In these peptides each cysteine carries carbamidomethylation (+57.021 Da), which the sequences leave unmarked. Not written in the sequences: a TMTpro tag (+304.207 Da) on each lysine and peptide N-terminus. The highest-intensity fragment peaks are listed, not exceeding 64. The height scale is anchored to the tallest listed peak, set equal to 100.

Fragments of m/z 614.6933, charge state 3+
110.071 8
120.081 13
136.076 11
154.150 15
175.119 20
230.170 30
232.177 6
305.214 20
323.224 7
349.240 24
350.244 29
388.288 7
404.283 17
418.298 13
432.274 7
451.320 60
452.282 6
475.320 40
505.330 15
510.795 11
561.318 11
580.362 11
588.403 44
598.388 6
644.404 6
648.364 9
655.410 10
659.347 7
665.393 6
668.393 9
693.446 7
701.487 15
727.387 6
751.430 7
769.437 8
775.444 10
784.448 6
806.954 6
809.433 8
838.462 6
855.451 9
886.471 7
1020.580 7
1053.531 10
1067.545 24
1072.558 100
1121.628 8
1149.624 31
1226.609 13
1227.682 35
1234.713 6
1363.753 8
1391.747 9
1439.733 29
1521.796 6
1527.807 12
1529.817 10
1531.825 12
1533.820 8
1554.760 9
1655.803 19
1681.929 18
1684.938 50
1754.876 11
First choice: RISMVEELEK
Probability correct: 90%
Molecular formula: C68[13C]14H142N16[15N]4O24S
Explained intensity: 19%
Backbone bonds with an ion: 4 of 9
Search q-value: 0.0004
From protein: Lysine--tRNA ligase (Kars1, Q99MN1)
Position in protein: 391-400
Taxon: Mus musculus
Stretches of unproven order: R1-E6
Annotation:
305.21 → tag ion
451.32 → y1
510.80 → b6^2
580.36 → y2
644.40 → b3-NH3
693.45 → y3
775.44 → b4-NH3
1020.58 → b6
1121.63 → a7
1149.62 → b7
1363.75 → y9-H2O
1391.75 → b9

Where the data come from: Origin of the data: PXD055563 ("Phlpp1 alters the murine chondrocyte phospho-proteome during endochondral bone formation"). Organism: Mus musculus. The sample: material: chondrocytes; extract: total protein (unenriched); fraction: 05. Protease: trypsin. What were the spectra measured on? Orbitrap Fusion Lumos.